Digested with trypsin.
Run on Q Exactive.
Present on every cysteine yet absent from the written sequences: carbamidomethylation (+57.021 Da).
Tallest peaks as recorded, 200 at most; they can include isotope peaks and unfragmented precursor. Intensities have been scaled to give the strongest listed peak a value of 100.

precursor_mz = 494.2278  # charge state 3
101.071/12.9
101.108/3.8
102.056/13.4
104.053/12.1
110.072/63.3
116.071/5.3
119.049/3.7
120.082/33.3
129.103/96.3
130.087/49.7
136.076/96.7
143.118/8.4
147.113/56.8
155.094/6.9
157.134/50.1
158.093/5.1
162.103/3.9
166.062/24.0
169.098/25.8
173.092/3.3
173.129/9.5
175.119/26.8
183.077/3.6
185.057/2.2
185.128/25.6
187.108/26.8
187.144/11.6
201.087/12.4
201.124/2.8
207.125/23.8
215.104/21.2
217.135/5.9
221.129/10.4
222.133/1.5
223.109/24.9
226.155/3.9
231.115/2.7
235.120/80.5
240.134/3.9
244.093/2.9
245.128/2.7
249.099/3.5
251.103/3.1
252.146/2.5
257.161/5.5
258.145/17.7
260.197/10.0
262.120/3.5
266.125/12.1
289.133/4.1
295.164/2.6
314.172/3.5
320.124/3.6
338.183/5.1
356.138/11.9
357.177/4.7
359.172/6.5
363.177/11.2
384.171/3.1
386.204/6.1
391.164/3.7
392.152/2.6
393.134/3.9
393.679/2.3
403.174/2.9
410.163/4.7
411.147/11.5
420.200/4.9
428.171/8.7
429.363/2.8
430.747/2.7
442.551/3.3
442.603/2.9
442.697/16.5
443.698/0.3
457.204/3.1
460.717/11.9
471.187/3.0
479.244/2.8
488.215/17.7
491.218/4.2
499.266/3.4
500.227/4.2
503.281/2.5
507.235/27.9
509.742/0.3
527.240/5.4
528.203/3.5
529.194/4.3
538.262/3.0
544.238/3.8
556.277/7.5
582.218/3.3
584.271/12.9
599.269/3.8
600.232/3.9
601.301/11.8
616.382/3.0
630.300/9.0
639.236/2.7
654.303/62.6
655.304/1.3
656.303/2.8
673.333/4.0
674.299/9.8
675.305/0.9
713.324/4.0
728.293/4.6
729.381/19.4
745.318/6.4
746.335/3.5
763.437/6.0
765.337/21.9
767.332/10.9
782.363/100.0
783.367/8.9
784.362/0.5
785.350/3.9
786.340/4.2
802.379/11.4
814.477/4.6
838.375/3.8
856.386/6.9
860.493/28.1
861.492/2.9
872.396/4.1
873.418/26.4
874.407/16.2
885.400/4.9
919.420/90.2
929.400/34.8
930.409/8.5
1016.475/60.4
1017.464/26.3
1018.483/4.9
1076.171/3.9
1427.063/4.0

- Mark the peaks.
  101.071 (Imm-Q), 104.053 (Imm-M), 110.072 (Imm-H), 120.082 (Imm-F), 136.076 (Imm-Y), 158.093 (y1-17), 175.119 (y1), 187.108 (a2), 215.104 (b2), 289.133 (y2-17), 363.177 (y3), 403.174 (y4-17), 420.200 (y4), 500.227 (y9-17^2+), 507.235 (y5), 544.238 (b5-18), 654.303 (y6), 655.304 (y6 iso1), 765.337 (y7-17), 782.363 (y7), 783.367 (y7 iso1), 919.420 (y8), 1016.475 (y9)

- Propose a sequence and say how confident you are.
  VDSYPHQFSGGMR (99%)

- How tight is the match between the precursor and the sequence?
  A theoretical m/z of 494.2261 puts the error at +3.4 ppm.

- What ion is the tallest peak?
  Assignment for m/z 782.363: y7, i.e. the last 7 residues (QFSGGMR), charge 1+.